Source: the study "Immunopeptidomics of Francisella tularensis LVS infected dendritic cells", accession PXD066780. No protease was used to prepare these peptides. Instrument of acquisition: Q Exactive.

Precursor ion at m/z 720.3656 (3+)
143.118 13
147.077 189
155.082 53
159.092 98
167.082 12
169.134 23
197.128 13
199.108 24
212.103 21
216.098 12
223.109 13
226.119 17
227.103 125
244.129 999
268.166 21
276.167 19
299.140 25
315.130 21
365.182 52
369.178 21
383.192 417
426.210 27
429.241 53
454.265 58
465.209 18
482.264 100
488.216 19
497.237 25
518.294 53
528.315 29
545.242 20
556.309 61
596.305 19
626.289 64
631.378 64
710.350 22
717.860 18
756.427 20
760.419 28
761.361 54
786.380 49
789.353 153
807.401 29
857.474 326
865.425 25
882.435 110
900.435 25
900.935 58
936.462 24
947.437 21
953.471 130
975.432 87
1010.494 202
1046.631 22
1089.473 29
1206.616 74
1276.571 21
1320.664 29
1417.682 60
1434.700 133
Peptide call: KGEQIYYAGPVNNPGLDVPQ 0.90
Bond coverage: 9 of 19
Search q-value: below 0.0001
Protein match: Lymphocyte antigen 86 (Ly86, O88188)
Residues: 116-135
Taxon: Mus musculus
Observed mass: 2158.075 Da
Order taken from the database: K1-I5, P10-V11, P14-V18
Matched peaks: 147.08 is y1 | 244.13 is y2 | 556.31 is b5 | 882.44 is b7 | 953.47 is b8 | 1010.49 is b9 | 1206.62 is b11 | 1320.66 is b12 | 1434.70 is b13 | 717.86 is b13++ | 226.12 is y2-H2O | 227.10 is y2-NH3 | 497.24 is b9-NH3++ | 1417.68 is b13-NH3 | 786.38 is b15-NH3++ | 900.44 is b17-NH3++ | 528.32 is a5 | 155.08 is internal GP | 169.13 is internal PV-CO | 197.13 is internal PV | 212.10 is internal NP | 268.17 is internal PGL | 315.13 is internal GEQ | 383.19 is internal PGLD | 482.26 is internal PGLDV